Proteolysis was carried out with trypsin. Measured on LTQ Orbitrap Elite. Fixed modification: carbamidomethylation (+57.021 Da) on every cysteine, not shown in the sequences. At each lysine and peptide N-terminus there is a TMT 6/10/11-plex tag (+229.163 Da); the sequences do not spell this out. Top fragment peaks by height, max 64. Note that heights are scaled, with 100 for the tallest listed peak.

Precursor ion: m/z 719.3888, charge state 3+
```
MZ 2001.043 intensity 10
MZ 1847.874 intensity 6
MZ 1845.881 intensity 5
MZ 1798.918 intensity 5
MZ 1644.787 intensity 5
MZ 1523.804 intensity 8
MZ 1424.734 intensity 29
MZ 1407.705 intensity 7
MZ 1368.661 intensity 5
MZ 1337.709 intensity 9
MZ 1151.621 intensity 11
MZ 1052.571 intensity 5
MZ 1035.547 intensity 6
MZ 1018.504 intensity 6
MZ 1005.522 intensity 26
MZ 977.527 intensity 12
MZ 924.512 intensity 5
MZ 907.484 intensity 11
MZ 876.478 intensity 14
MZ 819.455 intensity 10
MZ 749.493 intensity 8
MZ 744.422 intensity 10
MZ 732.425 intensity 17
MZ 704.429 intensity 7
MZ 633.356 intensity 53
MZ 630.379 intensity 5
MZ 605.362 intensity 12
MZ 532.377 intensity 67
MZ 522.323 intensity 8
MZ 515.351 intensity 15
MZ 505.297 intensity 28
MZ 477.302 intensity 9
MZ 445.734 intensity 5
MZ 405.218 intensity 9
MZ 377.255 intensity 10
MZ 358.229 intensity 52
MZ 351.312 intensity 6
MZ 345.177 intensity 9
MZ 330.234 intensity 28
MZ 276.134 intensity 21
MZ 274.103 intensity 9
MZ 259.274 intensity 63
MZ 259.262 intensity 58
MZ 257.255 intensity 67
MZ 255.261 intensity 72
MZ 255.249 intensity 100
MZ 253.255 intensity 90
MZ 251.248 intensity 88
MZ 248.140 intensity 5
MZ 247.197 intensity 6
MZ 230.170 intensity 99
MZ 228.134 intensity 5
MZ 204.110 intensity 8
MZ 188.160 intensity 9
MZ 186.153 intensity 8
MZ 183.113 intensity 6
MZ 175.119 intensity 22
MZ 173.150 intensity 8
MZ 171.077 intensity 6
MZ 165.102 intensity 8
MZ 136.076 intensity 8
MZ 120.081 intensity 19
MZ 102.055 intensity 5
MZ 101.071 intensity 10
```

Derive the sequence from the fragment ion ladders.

Precursor neutral mass is 2155.145 Da (m/z 719.3888, charge state 3+).

y ions in order from the C-terminus, measured from water plus a proton (19.018):
y1 175.119: +156.101 = R
y2 532.377: +357.258 = K(+229.16)
y? 924.512: +392.135 = a gap (residues unknown)
y? 1052.571: +128.059 = Q
y? 1337.709: +285.138 = a mass that would fit E + R, or V + W
y? 1424.734: +87.025 = S
y? 1523.804: +99.070 = V
y? 1798.918: +275.114 = a mass that would fit F + Q
Whole peptide (MH+) minus the last y ion: 357.23 = Q with the terminal +229.16

b ions, from the N-terminus, starting at a proton (1.007):
b1 358.229: +357.222 = Q with the terminal +229.16
b2 505.297: +147.068 = F
b3 633.356: +128.059 = Q
b4 732.425: +99.069 = V
b5 819.455: +87.030 = S
b6 876.478: +57.023 = G
b7 1005.522: +129.044 = E

Joining the ladders at b 1005.522 and y 1052.571: 99.07 = V

Sequence with mass gaps: QFQVSGEVQ<392.135>KR.

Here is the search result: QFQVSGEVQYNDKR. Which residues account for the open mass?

YND accounts for the 392.135 gap (calc. 392.133).
Whole peptide: calculated 2155.143 Da, measured 2155.145.

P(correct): 99%
Fragment annotation: 101.071: Q immonium, 102.055: E immonium, 120.081: F immonium, 136.076: Y immonium, 175.119: y1, 230.170: tag ion, 274.103: internal SGE, 330.234: a1, 358.229: b1, 477.302: a2, 505.297: b2, 515.351: y2-NH3, 532.377: y2, 605.362: a3, 630.379: y3-NH3, 633.356: b3, 704.429: a4, 732.425: b4, 744.422: y4-NH3, 819.455: b5, 876.478: b6, 907.484: y5-NH3, 924.512: y5, 977.527: a7, 1005.522: b7, 1035.547: y6-NH3, 1052.571: y6, 1337.709: y9, 1407.705: y10-NH3, 1424.734: y10, 1523.804: y11, 1798.918: y13